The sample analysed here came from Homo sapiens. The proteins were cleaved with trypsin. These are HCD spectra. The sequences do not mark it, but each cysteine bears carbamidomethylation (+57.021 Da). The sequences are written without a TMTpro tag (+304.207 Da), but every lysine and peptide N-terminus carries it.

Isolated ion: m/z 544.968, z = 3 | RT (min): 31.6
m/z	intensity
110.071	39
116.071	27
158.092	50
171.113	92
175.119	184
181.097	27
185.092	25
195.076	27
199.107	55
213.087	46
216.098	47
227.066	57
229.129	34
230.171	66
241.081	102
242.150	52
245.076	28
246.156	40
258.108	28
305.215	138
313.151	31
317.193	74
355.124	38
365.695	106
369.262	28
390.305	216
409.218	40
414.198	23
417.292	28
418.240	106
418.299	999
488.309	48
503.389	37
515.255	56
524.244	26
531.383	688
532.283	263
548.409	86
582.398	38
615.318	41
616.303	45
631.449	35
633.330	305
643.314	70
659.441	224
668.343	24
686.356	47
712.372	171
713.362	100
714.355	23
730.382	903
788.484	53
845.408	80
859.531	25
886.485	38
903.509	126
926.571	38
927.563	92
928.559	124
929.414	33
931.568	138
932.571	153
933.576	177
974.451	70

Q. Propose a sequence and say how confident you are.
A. ILQEDPTNTAAR
Match confidence: very strong, 99%

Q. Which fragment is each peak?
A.
158.092 y1-NH3
171.113 PT-CO internal
175.119 y1
181.097 PT-H2O internal
185.092 DP-CO internal
199.107 PT internal
213.087 DP internal
216.098 TN internal
227.066 ED-H2O internal
229.129 y2-NH3
242.150 LQ internal
245.076 ED internal
246.156 y2
258.108 QE internal
305.215 whole tag
313.151 PTN internal
317.193 y3
365.695 y7^2
390.305 a1
414.198 PTNT internal
418.240 y4
418.299 b1
503.389 a2
515.255 y5-NH3
531.383 b2
532.283 y5
615.318 y6-H2O
616.303 y6-NH3
631.449 a3
633.330 y6
659.441 b3
712.372 y7-H2O
713.362 y7-NH3
730.382 y7
788.484 b4
845.408 y8
886.485 b5-NH3
903.509 b5
974.451 y9

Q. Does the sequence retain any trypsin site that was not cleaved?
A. There are none.

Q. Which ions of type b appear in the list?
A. b1, b2, b3, b4 and b5.

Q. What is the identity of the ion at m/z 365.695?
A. Assignment for m/z 365.695: y7^2, i.e. the last 7 residues (PTNTAAR), charge 2+.

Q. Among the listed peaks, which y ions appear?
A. y1, y2, y3, y4, y5, y6, y7, y8 and y9.